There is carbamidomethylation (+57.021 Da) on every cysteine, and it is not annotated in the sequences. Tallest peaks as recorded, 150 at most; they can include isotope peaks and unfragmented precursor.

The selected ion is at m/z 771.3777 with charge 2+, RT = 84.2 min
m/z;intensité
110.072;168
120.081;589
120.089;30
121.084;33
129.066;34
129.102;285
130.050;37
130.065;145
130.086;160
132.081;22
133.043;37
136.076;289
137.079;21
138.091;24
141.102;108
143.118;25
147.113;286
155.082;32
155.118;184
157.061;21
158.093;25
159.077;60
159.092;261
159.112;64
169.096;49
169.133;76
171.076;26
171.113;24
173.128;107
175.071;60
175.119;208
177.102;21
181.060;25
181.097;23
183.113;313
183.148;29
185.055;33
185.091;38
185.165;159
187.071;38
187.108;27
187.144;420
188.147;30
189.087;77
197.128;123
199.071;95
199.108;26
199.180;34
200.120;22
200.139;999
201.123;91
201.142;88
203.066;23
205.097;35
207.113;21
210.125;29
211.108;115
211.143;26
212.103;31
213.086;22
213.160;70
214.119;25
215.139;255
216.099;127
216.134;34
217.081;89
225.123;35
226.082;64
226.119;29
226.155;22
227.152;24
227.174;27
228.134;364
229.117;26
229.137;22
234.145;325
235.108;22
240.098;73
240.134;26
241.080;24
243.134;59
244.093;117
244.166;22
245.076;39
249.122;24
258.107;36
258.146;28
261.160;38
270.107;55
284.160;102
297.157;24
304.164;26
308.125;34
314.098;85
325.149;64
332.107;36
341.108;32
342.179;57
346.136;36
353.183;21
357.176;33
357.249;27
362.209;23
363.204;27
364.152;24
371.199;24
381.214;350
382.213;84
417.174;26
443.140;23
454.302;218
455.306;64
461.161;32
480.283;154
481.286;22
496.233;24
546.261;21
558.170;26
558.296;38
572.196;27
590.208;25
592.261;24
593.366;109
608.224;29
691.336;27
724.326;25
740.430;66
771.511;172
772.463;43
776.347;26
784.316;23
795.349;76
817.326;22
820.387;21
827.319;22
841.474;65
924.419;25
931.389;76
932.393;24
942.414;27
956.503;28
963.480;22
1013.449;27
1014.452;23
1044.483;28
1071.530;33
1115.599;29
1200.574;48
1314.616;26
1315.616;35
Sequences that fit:
1. NLNEDDTFLVFSK (confident)
Modifications: none
Monoisotopic mass: 1540.7409 Da
Precursor error: -0.1 ppm
Explained intensity: 42%
Taxon: Homo sapiens
Residues whose order the peaks leave open: N1-L2
What each peak is:
120.081  imm. F
121.084  imm. F 13C
129.102  y1-H2O+
130.086  y1-NH3+
147.113  y1+
200.139  a2+
201.142  a2+ 13C
210.125  b2-H2O+
211.108  b2-NH3+
216.134  y2-H2O+
228.134  b2+
229.137  b2+ 13C
234.145  y2+
314.098  internal-DDT-H2O
325.149  b3-NH3+
332.107  internal-DDT
342.179  b3+
346.136  internal-DTF-H2O
357.176  internal-LNE
362.209  y6-NH3++
363.204  y3-H2O+
364.152  internal-DTF
381.214  y3+
382.213  y3+ 13C
480.283  y4+
481.286  y4+ 13C
593.366  y5+
740.430  y6+
784.316  b7-H2O+
841.474  y7+
931.389  b8-H2O+
932.393  b8-H2O+ 13C
956.503  y8+
1044.483  b9-H2O+
1071.530  y9+
1200.574  y10+
1314.616  y11+
1315.616  y11+ 13C

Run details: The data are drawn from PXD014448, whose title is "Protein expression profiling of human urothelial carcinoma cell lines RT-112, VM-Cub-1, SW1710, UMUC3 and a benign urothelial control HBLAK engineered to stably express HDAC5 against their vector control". Source species: Homo sapiens. The sample: strain: VM-CUB-1; material: cultured cells; genotype: HDAC5 overexpression (lentiviral); health: urothelial carcinoma; medium: DMEM GlutaMAX with 10% fetal calf serum. Digestion of the proteins employed trypsin. For these measurements the instrument was Q Exactive and fragmentation was done by HCD.